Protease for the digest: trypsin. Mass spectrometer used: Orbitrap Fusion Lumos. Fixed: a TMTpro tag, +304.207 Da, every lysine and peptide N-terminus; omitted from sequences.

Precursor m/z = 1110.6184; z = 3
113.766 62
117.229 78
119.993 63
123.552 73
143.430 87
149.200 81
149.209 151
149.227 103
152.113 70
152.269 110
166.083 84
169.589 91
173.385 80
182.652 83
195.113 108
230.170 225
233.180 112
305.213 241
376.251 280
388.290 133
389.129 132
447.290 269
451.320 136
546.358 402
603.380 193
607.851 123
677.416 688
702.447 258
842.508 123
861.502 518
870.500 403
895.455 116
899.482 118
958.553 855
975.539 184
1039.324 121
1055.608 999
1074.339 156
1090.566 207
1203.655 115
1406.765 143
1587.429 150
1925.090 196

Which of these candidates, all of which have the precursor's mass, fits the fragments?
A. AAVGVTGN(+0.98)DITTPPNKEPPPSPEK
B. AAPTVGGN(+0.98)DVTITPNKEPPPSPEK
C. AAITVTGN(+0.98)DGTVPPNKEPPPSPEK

AAVGVTGN(+0.98)DITTPPNKEPPPSPEK, listed as A. b and y ions matched to peaks: 14 for A, 7 for B and 8 for C.

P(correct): 99%
Identified fragments: 195.113 int PP, 305.213 tag ion, 376.251 b1, 389.129 int TGN(+0.98)D, 447.290 b2, 451.320 y1, 546.358 b3, 603.380 b4, 677.416 y3, 702.447 b5, 842.508 b7-18, 861.502 y5, 870.500 int PPNKE, 958.553 y6, 975.539 b8, 1055.608 y7, 1090.566 b9, 1203.655 b10, 1925.090 y12